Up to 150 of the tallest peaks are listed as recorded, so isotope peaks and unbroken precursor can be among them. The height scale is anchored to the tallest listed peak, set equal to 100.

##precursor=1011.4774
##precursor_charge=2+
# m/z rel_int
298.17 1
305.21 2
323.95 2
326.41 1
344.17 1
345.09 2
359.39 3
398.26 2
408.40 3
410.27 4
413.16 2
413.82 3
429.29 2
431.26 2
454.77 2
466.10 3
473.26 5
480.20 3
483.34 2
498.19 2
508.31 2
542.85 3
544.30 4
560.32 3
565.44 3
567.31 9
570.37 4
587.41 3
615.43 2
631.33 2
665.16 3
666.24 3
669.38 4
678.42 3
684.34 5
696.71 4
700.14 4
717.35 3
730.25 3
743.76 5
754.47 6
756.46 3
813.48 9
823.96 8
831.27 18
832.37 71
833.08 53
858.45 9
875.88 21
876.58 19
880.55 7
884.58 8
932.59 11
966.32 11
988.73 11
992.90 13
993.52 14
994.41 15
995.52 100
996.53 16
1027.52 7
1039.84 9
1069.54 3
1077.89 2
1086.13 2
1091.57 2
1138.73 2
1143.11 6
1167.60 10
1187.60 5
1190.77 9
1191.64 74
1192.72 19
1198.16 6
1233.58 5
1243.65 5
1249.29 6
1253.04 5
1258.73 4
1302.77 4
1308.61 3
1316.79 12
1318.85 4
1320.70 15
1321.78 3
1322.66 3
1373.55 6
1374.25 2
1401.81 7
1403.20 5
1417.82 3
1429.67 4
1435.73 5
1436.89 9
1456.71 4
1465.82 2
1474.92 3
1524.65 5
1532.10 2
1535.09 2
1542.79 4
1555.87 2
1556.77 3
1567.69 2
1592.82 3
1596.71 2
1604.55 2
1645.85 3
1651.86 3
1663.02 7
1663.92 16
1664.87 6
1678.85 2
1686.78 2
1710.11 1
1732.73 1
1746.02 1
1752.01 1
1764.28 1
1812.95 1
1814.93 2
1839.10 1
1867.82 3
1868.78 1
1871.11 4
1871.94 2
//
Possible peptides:
1. ASLSPMDEPVPDSESPVEK[+8.0142] (confidence 99%)
Mods: a heavy SILAC label on K19
Elemental formula: C79[13C]6H136N18[15N]2O34S
Monoisotopic mass: 2020.9391 Da
Error: +0.6 ppm
Matched intensity: 49%
Bond coverage: 10 of 18
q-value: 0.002
Source protein: Microtubule-associated protein 1B (Map1b, P14873)
Residues: 1370-1388
Protein's organism: Mus musculus
Ion assignments: [(480.20, "y4"), (567.31, "y5"), (587.41, "b6"), (678.42, "y6-H2O"), (684.34, "b7-H2O"), (813.48, "b8-H2O"), (831.27, "b8"), (832.37, "y15^2+"), (875.88, "y16^2+"), (880.55, "y8-H2O"), (932.59, "y17^2+"), (995.52, "y9"), (996.53, "y9 isotope"), (1027.52, "b10"), (1191.64, "y11"), (1192.72, "y11 isotope"), (1308.61, "b13-H2O"), (1320.70, "y12"), (1321.78, "y12 isotope"), (1435.73, "y13"), (1524.65, "b15-H2O"), (1542.79, "b15"), (1645.85, "y15-H2O"), (1663.92, "y15"), (1664.87, "y15 isotope"), (1867.82, "b18"), (1868.78, "b18 isotope")]

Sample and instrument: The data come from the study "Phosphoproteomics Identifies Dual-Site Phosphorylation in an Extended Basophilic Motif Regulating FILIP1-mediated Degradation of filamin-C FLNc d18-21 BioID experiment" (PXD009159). The sample was obtained from Mus musculus. The sample: strain: C2; material: myotubes; treatment: electrical pulse stimulation 4 h; time: differentiation day 4; extract: streptavidin pull-down of biotinylated proteins; mixed conditions: BirA* control, BirA*-FLNc d18-21 with biotin, BirA*-FLNc d18-21 without biotin. The protease used was trypsin. Mass spectrometer: LTQ Orbitrap Elite. Fragment masses are of low resolution, good to about 0.5 m/z.